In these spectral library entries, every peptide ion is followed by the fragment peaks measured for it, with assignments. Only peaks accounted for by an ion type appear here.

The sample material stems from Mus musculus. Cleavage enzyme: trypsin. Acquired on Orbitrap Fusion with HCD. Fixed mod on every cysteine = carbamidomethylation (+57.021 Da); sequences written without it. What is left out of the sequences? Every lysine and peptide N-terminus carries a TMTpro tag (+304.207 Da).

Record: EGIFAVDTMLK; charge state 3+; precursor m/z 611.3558
104.053 <10> = Imm-M | 120.081 <55> = Imm-F | 143.118 <5> = internal-GI-CO | 171.113 <7> = internal-GI
199.071 <3> = internal-DT-H2O | 215.103 <5> = internal-VD | 217.082 <7> = internal-DT | 219.113 <4> = internal-FA
286.140 <8> = internal-AVD | 298.140 <10> = internal-VDT-H2O | 305.215 <5> = cleaved tag | 316.151 <3> = internal-VDT
410.238 <4> = y8³⁺ | 434.256 <6> = b1 | 451.322 <91> = y1 | 491.281 <20> = b2
564.406 <78> = y2 | 576.369 <17> = a3 | 604.365 <92> = b3 | 695.446 <16> = y3
723.442 <8> = a4 | 751.434 <88> = b4 | 794.480 <7> = a5 | 796.496 <8> = y4
822.471 <100> = b5 | 893.514 <5> = y5-H2O | 911.523 <8> = y5 | 921.539 <16> = b6
1036.567 <13> = b7 | 1119.605 <10> = b8-H2O | 1137.609 <4> = b8
Match confidence: very high

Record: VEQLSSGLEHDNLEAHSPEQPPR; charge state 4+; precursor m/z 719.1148
101.071 <4> = Imm-Q | 102.055 <7> = Imm-E | 110.071 <63> = Imm-H | 175.119 <17> = y1
225.098 <11> = internal-HS | 253.094 <9> = internal-HD | 352.198 <13> = y3-NH3 | 369.225 <26> = y3
404.284 <37> = b1 | 465.234 <8> = y8-H2O²⁺ | 497.284 <21> = y4 | 533.327 <37> = b2
626.328 <8> = y5 | 633.392 <10> = a3 | 661.386 <52> = b3 | 723.380 <100> = y6
750.390 <9> = b11²⁺ | 774.467 <18> = b4 | 804.876 <8> = y14-H2O²⁺ | 807.407 <15> = b12²⁺
810.413 <50> = y7 | 813.883 <10> = y14²⁺ | 863.950 <18> = b13²⁺ | 878.409 <7> = y15²⁺
928.474 <26> = b14²⁺ | 947.471 <12> = y8 | 963.989 <30> = b15²⁺ | 1005.555 <13> = b7
1018.505 <14> = y9 | 1041.482 <9> = y19-H2O²⁺
Match confidence: very high

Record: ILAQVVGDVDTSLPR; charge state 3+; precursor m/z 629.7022
101.071 <8> = Imm-Q | 175.119 <9> = y1 | 200.103 <10> = internal-AQ | 255.146 <16> = y2-NH3
272.125 <6> = internal-VGD | 272.173 <15> = y2 | 305.216 <8> = cleaved tag | 385.256 <4> = y3
390.305 <8> = a1 | 418.301 <31> = b1 | 472.289 <9> = y4 | 531.385 <57> = b2
573.337 <39> = y5 | 602.422 <50> = b3 | 670.353 <3> = y6-H2O | 688.363 <27> = y6
702.487 <7> = a4 | 730.481 <100> = b4 | 787.433 <28> = y7 | 829.550 <27> = b5
902.461 <15> = y8 | 941.472 <4> = y9-H2O | 959.481 <89> = y9 | 1058.551 <38> = y10
1157.619 <11> = y11
Match confidence: very high